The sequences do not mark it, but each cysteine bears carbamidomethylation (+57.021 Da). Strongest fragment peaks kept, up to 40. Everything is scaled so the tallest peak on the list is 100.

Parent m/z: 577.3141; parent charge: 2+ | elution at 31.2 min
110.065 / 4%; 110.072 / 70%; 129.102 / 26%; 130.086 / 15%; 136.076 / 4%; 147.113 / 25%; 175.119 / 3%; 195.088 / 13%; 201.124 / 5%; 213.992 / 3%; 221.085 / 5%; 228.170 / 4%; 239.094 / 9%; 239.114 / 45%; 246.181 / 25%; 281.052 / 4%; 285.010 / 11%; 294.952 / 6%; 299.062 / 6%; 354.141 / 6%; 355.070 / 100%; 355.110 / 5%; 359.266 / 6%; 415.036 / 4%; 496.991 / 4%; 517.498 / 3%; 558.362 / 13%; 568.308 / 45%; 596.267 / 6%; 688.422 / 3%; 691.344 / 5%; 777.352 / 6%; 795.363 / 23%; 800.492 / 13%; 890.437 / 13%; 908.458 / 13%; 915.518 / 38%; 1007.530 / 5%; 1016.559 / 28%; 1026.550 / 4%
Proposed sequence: HTDLEAQIVK 99%
Modifications: none
Elemental formula: C50H84N14O17
Calculated monoisotopic mass: 1152.6139 Da
Precursor mass error: -0.2 ppm
Explained intensity: 67%
Protein: Caveolin-3 (CAV3, P56539)
Protein positions: 6-15
Observed mass: 1152.614 Da
Fragment assignments: Imm-H 110.072, y1-H2O 129.102, y1-NH3 130.086, y1 147.113, y2-H2O 228.170, b2 239.114, y2 246.181, b3 354.141, y3 359.266, y5 558.362, p-H2O^2+ 568.308, b5 596.267, b7-H2O 777.352, b7 795.363, y7 800.492, b8-H2O 890.437, b8 908.458, y8 915.518, y9 1016.559

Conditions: The sample material stems from Homo sapiens. Ion dissociation was performed by HCD.